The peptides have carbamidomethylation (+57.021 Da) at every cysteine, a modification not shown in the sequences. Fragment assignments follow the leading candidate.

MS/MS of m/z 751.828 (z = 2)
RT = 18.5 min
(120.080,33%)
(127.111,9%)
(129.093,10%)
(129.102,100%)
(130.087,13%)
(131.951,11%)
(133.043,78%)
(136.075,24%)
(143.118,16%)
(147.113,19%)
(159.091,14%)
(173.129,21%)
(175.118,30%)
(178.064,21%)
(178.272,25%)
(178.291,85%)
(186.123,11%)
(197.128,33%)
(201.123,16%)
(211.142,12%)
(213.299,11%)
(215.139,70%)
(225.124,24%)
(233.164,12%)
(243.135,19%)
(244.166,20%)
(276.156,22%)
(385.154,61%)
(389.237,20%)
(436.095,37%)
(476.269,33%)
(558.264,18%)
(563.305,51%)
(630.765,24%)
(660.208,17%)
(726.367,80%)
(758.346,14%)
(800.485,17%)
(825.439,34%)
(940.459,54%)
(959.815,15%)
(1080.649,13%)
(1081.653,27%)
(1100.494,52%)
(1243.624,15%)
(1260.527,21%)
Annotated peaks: 147.113 -> y1 | 276.156 -> y2 | 389.237 -> y3 | 476.269 -> y4 | 563.305 -> y5 | 726.367 -> y6 | 825.439 -> y7 | 940.459 -> y8 | 1100.494 -> y9 | 1260.527 -> y10 | 630.765 -> y10++ | 243.135 -> b2 | 129.102 -> y1-H2O | 130.087 -> y1-NH3 | 225.124 -> b2-H2O | 385.154 -> b3-H2O | 660.208 -> b5-H2O | 215.139 -> a2 | 173.129 -> int(SL-CO) | 201.123 -> int(SL) | 436.095 -> int(CCD) | 133.043 -> imm(C(cam)) | 136.075 -> imm(Y)
Candidate: ELCCDVYSSLEK 0.99
Modified residues: only the fixed ones
Calculated monoisotopic mass: 1501.6429 Da
Share of listed intensity explained: 65%
Bond coverage: 10 of 11
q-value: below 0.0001
From protein: RING finger protein 17 (Rnf17, Q99MV7)
Protein positions: 328-339
Order taken from the database: E1-L2

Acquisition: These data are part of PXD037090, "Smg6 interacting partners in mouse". The origin of the sample is Mus musculus. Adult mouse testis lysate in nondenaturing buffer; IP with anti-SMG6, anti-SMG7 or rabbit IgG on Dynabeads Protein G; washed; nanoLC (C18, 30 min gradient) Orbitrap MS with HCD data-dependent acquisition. Recorded for this sample: material: chromatoid body from testis; genotype: control (Smg6 floxed, Ngn3-Cre negative); extract: DDX4 immunoprecipitation (chromatoid body isolation). Digestion: trypsin. The instrument in this experiment was LTQ Orbitrap Elite; ions were fragmented by HCD.